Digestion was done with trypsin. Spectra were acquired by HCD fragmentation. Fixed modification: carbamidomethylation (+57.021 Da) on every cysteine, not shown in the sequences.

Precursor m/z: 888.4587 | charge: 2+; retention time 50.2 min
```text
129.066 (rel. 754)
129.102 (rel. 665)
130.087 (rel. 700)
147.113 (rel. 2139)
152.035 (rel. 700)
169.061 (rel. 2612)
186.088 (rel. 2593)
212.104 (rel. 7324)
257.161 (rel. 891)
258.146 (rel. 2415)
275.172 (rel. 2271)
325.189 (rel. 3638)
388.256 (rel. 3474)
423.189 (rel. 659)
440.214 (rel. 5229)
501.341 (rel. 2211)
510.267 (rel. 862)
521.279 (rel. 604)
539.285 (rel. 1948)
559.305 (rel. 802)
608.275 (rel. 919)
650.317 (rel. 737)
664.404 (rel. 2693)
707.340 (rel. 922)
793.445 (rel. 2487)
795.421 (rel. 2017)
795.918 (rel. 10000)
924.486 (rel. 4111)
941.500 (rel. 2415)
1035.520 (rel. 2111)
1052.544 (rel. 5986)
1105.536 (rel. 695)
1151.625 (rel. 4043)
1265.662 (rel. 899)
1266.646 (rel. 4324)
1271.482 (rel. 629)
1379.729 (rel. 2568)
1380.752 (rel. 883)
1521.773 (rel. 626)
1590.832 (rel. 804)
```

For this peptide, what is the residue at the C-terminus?
Lysine (K).

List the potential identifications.
GQPNLN(+0.98)VQMEYLLQK, almost certain

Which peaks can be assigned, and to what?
[(147.113, "y1"), (275.172, "y2"), (388.256, "y3"), (501.341, "y4"), (664.404, "y5"), (793.445, "y6"), (924.486, "y7"), (1052.544, "y8"), (1151.625, "y9"), (1266.646, "y10"), (1379.729, "y11"), (1590.832, "y13"), (795.918, "y13++"), (186.088, "b2"), (510.267, "b5"), (129.102, "y1-H2O"), (130.087, "y1-NH3"), (257.161, "y2-H2O"), (258.146, "y2-NH3"), (1035.520, "y8-NH3"), (169.061, "b2-NH3"), (608.275, "b6-NH3"), (707.340, "b7-NH3"), (212.104, "int. PN"), (325.189, "int. PNL"), (440.214, "int. PNLN(+0.98)"), (539.285, "int. PNLN(+0.98)V")]

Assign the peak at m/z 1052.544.
m/z 1052.544 is identified as y8, representing the last 8 residues (QMEYLLQK), charge 1+.

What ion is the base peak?
The peak at m/z 795.918 comes from y13++, that is, the last 13 residues (PNLNVQMEYLLQK), charge 2+.

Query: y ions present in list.
y1, y2, y3, y4, y5, y6, y7, y8, y9, y10, y11 and y13.